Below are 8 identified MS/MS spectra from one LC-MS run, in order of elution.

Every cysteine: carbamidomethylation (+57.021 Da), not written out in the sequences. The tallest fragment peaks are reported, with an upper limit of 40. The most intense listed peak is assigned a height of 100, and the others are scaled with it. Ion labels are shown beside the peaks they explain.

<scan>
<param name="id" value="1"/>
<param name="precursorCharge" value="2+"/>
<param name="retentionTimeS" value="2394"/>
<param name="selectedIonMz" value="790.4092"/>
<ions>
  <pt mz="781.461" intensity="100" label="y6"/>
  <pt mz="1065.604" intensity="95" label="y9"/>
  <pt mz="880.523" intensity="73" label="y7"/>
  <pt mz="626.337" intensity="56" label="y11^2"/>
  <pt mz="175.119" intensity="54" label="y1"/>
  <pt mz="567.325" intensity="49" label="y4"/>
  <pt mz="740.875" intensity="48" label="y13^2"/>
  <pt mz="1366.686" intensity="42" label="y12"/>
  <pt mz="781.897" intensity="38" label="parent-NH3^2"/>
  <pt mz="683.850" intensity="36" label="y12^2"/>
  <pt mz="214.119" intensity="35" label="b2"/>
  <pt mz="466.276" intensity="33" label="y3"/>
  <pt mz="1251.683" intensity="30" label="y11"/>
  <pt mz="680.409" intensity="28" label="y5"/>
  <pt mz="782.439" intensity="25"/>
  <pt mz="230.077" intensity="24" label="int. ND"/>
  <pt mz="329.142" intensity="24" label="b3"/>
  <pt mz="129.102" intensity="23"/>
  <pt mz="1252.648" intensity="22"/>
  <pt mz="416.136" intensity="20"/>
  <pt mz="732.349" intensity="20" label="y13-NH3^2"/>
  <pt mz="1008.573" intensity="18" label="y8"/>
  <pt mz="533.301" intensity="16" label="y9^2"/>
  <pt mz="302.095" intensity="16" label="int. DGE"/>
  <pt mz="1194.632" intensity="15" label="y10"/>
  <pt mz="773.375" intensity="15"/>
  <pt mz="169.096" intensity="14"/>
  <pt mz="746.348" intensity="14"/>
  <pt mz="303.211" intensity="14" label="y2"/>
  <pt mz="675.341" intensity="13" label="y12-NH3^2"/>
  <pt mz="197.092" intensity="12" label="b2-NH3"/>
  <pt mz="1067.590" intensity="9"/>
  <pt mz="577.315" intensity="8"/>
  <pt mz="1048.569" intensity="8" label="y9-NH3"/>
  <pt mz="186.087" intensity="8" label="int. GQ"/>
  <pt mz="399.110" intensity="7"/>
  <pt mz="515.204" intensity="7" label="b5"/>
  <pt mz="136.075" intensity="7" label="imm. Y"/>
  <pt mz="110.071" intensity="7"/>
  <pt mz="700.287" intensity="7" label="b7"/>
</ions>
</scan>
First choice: VNDGEGQVTLTYKR
Confidence: firm, 99%
Theoretical neutral mass: 1578.8002 Da; Precursor mass error: +2.3 ppm; Intensity explained: 85%; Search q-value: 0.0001; Observed mass: 1578.804 Da

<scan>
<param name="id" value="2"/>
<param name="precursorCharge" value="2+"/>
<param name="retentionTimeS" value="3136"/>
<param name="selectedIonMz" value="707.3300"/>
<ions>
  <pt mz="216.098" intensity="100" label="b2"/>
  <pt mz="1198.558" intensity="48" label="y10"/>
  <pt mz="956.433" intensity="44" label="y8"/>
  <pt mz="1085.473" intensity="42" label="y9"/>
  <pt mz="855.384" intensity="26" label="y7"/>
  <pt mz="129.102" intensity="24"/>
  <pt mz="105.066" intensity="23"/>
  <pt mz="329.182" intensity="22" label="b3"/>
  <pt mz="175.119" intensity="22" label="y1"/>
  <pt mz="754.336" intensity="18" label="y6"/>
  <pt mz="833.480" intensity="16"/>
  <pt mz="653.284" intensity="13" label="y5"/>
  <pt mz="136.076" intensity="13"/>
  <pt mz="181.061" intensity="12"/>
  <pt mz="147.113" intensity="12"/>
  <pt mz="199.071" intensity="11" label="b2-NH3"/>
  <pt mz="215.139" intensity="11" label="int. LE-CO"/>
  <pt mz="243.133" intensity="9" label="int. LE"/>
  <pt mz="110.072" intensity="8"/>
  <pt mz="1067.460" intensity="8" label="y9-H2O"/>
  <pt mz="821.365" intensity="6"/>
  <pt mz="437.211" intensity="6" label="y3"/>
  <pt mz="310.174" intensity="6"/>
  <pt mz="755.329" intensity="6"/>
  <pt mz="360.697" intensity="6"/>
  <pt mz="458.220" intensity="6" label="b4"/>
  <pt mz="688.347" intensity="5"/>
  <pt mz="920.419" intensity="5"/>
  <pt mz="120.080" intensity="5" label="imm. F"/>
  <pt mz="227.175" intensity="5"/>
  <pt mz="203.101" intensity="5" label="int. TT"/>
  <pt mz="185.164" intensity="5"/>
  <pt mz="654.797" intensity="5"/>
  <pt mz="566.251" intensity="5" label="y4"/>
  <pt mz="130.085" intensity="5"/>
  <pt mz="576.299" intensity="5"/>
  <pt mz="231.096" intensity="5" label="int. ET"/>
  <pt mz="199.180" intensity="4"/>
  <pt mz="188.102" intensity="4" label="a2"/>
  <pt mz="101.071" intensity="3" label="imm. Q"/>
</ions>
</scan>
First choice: SQLETTTSEFDR
Confidence: firm, 99%
Theoretical neutral mass: 1412.6420 Da; Precursor mass error: +2.5 ppm; Intensity explained: 71%; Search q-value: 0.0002; Observed mass: 1412.645 Da

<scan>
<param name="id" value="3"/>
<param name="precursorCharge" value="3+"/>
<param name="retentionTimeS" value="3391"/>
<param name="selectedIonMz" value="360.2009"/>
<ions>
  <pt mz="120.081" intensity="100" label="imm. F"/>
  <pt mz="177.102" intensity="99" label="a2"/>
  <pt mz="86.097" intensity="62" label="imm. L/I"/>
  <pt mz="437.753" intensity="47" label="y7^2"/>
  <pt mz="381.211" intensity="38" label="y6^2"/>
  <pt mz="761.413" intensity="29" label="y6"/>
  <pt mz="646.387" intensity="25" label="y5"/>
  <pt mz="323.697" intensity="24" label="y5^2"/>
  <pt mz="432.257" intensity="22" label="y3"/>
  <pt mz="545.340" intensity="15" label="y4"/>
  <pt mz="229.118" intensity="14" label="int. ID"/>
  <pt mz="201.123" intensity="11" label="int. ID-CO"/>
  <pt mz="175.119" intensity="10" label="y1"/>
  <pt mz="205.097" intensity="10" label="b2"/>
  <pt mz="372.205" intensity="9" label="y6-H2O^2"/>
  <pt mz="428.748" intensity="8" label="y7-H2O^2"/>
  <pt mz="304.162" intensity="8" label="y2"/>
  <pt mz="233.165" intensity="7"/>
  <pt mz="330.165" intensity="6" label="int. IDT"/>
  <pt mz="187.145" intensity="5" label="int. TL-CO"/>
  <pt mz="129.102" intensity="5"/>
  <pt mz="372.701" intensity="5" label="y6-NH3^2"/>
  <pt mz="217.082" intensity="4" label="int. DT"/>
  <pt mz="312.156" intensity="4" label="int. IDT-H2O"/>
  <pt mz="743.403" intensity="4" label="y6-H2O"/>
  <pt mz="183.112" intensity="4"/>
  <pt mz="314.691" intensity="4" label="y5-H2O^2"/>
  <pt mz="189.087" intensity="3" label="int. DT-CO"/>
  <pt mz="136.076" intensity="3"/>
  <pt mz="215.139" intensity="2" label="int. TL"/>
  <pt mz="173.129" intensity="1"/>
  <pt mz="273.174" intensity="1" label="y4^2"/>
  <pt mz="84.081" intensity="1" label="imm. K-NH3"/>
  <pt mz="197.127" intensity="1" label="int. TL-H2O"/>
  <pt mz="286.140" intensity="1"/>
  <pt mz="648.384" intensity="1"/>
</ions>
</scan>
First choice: GFIDTLKER
Confidence: firm, 99%
Theoretical neutral mass: 1077.5819 Da; Precursor mass error: -0.9 ppm; Intensity explained: 96%; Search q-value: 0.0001; Observed mass: 1077.581 Da

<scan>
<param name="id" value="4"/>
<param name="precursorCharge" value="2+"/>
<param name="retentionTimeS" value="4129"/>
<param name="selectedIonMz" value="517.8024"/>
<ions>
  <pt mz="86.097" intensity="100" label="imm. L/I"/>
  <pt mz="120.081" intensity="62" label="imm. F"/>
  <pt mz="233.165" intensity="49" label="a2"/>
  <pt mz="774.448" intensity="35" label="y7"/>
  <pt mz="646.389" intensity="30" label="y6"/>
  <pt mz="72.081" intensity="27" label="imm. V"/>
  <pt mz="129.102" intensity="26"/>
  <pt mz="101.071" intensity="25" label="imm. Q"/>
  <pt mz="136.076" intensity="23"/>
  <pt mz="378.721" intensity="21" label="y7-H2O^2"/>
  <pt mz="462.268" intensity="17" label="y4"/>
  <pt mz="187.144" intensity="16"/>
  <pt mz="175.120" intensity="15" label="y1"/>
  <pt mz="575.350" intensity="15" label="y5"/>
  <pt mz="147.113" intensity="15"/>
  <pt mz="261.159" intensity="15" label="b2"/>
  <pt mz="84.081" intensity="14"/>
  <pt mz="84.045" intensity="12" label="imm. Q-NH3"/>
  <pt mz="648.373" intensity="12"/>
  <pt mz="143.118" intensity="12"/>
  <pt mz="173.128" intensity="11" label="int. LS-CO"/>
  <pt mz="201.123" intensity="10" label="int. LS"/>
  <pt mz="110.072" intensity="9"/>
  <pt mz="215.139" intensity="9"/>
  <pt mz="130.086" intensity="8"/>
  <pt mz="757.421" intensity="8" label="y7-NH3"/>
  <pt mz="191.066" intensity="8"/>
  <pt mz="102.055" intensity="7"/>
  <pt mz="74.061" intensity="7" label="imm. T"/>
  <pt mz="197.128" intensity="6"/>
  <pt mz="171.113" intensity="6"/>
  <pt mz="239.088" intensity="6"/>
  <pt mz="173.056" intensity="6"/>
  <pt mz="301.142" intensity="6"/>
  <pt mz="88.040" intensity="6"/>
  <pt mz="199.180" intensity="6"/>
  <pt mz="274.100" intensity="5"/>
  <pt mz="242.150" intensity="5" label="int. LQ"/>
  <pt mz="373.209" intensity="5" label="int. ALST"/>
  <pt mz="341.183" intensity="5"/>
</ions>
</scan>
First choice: FLQALSTVR
Confidence: firm, 99%
Theoretical neutral mass: 1033.5920 Da; Precursor mass error: -1.7 ppm; Intensity explained: 69%; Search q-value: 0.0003; Observed mass: 1033.590 Da

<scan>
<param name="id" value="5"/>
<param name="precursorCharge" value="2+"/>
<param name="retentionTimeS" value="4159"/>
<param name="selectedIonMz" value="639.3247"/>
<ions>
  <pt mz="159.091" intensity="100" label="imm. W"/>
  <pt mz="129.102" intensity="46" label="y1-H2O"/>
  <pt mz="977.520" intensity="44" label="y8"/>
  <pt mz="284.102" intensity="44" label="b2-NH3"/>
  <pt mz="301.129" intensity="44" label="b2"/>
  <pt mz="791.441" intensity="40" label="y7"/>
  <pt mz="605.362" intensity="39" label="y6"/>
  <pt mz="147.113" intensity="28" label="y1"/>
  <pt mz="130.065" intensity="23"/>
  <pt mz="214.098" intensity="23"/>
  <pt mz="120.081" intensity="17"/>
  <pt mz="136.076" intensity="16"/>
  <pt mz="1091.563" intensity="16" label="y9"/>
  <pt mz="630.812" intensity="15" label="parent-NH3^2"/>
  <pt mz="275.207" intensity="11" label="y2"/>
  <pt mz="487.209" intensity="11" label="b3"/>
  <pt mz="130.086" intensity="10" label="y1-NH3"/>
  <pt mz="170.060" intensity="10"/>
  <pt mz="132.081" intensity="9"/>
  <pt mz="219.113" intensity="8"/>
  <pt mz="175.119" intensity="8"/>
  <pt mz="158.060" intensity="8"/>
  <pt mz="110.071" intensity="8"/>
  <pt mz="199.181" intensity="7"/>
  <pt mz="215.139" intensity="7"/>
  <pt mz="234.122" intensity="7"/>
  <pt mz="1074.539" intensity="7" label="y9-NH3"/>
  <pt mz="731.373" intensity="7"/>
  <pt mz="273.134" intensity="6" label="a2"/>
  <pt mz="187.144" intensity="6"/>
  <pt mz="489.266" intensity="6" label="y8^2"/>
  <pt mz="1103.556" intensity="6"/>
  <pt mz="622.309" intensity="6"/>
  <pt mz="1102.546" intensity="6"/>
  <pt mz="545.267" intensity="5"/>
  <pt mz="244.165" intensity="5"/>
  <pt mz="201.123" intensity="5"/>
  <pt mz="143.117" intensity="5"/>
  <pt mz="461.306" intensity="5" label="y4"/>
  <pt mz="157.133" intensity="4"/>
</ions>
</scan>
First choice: WNWWGSSVKK
Confidence: firm, 99%
Theoretical neutral mass: 1276.6353 Da; Precursor mass error: -0.3 ppm; Intensity explained: 70%; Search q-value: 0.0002; Observed mass: 1276.635 Da

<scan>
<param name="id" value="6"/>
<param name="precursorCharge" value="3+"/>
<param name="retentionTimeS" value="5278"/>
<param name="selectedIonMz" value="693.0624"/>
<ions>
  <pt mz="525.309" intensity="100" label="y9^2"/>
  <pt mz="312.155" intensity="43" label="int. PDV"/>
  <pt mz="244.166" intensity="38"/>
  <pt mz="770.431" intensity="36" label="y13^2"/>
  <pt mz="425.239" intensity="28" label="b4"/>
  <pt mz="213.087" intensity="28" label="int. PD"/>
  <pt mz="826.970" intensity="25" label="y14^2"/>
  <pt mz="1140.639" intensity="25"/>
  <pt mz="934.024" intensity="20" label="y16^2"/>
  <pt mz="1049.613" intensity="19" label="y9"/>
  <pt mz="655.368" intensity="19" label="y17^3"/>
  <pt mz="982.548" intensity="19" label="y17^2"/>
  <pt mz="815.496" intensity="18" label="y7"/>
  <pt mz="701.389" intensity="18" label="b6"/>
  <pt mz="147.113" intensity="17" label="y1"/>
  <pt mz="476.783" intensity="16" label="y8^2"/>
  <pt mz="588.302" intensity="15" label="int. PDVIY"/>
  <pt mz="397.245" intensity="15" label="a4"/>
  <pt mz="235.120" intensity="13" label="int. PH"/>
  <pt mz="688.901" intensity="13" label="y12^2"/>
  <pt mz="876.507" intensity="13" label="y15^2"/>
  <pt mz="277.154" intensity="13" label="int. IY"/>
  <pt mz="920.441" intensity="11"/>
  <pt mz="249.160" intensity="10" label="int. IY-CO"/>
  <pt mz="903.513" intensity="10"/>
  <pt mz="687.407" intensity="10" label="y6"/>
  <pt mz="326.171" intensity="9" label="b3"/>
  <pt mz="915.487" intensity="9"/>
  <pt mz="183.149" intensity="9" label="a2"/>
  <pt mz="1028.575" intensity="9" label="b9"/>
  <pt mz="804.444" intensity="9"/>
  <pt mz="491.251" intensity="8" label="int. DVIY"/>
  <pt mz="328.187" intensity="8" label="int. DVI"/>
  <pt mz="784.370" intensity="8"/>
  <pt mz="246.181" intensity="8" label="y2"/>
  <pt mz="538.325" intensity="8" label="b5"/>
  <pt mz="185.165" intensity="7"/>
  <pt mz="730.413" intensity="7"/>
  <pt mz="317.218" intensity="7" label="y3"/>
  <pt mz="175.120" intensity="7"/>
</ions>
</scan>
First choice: IPDVIYIVDPHKEQIAVK
Confidence: firm, 99%
Theoretical neutral mass: 2076.1619 Da; Precursor mass error: +1.7 ppm; Intensity explained: 81%; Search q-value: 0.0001; Observed mass: 2076.165 Da

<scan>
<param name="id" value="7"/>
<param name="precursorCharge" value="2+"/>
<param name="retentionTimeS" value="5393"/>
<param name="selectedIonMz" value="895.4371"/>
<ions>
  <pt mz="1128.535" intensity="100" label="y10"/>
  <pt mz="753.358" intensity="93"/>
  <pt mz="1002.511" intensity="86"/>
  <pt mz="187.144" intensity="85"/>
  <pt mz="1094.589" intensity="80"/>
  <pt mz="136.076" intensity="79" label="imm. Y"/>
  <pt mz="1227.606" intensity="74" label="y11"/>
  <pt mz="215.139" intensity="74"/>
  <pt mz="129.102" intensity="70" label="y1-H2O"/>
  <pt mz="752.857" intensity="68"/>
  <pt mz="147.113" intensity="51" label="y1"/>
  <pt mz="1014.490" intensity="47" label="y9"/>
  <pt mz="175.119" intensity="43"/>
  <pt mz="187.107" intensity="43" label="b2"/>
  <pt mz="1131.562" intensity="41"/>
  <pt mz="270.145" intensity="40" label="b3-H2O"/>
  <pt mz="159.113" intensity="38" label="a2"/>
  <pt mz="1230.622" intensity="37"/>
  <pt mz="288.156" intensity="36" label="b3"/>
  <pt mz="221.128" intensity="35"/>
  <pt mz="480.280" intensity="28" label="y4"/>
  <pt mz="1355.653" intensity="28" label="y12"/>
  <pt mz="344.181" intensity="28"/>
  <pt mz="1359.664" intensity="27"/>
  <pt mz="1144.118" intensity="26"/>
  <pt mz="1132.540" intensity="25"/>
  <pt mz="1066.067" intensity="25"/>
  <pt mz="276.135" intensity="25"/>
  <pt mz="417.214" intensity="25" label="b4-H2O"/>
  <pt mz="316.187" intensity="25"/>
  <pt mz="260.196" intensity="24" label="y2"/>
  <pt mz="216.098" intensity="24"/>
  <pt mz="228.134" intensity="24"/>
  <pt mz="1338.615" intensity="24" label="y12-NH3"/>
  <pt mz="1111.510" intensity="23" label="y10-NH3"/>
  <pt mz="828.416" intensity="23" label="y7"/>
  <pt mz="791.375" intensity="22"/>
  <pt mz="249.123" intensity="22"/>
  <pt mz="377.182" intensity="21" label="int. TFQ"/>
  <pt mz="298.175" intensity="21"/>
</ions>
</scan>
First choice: SVTFQVNGENAYGYLK
Confidence: good, 90%
Theoretical neutral mass: 1788.8683 Da; Precursor mass error: -4.8 ppm; Intensity explained: 45%; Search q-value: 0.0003; Observed mass: 1788.860 Da
Another precursor seems to contribute: TITLEVEPSDTIENVK [z=2] - b2 215.139, b3 316.187, y9 1002.511, y11 1230.622, y12 1359.664

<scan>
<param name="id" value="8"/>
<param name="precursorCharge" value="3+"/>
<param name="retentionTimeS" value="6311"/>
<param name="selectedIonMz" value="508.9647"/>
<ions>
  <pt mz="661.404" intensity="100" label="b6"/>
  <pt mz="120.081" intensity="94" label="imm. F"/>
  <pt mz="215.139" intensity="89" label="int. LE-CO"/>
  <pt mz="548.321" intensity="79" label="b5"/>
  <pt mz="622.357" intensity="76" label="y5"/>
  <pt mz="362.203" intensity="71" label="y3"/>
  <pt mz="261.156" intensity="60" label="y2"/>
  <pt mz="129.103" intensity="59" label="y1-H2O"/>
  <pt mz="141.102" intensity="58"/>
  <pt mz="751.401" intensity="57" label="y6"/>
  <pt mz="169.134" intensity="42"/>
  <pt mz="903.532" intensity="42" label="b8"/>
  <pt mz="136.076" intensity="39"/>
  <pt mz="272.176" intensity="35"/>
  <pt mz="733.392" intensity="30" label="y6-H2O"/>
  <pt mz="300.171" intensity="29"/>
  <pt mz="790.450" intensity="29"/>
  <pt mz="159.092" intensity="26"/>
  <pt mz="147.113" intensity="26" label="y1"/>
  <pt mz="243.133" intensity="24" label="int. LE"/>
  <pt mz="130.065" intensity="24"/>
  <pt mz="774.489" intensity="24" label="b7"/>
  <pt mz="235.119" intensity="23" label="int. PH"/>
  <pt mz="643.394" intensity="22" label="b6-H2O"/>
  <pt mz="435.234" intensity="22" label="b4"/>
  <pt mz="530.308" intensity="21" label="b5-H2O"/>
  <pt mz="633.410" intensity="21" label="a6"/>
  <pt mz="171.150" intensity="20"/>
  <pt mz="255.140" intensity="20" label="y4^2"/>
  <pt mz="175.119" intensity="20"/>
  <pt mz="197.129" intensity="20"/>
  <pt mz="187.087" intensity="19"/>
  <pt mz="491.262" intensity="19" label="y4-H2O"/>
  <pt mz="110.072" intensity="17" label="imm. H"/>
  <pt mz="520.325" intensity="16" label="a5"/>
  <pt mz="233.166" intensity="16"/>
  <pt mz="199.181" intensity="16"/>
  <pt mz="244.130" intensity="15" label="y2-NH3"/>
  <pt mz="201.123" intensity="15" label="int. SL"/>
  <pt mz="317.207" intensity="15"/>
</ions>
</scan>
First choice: IPHSLLLEIFTNK
Confidence: firm, 99%
Theoretical neutral mass: 1523.8712 Da; Precursor mass error: +0.7 ppm; Intensity explained: 72%; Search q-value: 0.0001; Observed mass: 1523.872 Da

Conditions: The sample was digested using trypsin.